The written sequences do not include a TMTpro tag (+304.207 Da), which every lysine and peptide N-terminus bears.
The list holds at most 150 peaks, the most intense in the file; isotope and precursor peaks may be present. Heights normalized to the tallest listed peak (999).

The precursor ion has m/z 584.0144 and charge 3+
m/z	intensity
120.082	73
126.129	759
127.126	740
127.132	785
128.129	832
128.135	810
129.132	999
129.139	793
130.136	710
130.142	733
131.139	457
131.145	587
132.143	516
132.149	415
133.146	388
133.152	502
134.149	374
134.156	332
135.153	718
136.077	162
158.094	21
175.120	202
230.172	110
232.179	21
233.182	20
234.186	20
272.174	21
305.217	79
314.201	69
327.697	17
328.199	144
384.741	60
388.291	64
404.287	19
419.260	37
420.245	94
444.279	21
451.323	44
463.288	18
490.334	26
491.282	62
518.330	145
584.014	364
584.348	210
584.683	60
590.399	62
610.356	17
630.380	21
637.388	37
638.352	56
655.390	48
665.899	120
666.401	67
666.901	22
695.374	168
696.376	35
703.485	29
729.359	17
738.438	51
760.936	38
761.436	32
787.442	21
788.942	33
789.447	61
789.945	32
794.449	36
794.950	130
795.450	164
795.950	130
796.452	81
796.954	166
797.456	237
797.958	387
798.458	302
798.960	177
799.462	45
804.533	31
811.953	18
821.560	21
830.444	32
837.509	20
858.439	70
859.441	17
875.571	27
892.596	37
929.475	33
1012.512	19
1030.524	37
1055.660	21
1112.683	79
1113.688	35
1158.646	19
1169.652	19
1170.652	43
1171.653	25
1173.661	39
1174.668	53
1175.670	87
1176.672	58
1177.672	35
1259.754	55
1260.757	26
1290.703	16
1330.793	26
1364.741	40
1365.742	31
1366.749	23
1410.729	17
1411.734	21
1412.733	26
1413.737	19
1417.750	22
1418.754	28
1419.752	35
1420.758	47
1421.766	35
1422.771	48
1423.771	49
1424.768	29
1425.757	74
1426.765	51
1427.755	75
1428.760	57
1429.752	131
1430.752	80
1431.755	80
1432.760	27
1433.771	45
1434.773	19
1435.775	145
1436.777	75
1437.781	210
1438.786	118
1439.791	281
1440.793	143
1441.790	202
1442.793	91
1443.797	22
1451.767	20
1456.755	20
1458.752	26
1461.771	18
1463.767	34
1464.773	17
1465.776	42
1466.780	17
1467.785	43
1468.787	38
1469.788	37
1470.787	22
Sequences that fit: {"DAFGYATLKR": "very strong"}
Modifications: only the fixed ones
Elemental formula: C68[13C]14H130N16[15N]4O21
Error: +8.2 ppm
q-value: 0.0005
Species: Mus musculus
Neutral mass: 1749.021 Da
Order not shown by the fragments: L8-K9
Explained peaks:
175.120,y1
821.560,y4
892.596,y5
1055.660,y6
1112.683,y7
1259.754,y8
630.380,y8^2+
1330.793,y9
665.899,y9^2+
420.245,b1
491.282,b2
638.352,b3
695.374,b4
858.439,b5
929.475,b6
1030.524,b7
158.094,y1-NH3
590.399,y2-NH3
703.485,y3-NH3
804.533,y4-NH3
875.571,y5-NH3
1012.512,b7-H2O
463.288,a2
610.356,a3
830.444,a5
584.014,parent^3+
120.082,imm. F
136.077,imm. Y
305.217,whole tag
126.129,reporter ion
127.126,reporter ion
127.132,reporter ion
128.129,reporter ion
128.135,reporter ion
129.132,reporter ion
129.139,reporter ion
130.136,reporter ion
130.142,reporter ion
131.139,reporter ion
131.145,reporter ion
132.143,reporter ion
132.149,reporter ion
133.146,reporter ion
133.152,reporter ion
134.149,reporter ion
134.156,reporter ion
135.153,reporter ion
584.348,parent^3+ M+1
584.683,parent^3+ M+2
666.401,y9^2+ M+1
666.901,y9^2+ M+2
696.376,b4 M+1
859.441,b5 M+1
1113.688,y7 M+1
1260.757,y8 M+1

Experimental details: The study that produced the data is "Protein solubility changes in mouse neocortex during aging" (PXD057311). Species sampled: Mus musculus. Neocortex tissue fractions run on short gels, in-gel trypsin digestion, TMT 18-plex labelling, pooling, basic pH reverse phase fractionation, nano C18 LC-MS/MS (90 min gradient) in data-dependent HCD mode on an Orbitrap. Digestion: trypsin. These are HCD spectra acquired on Orbitrap Exploris 480.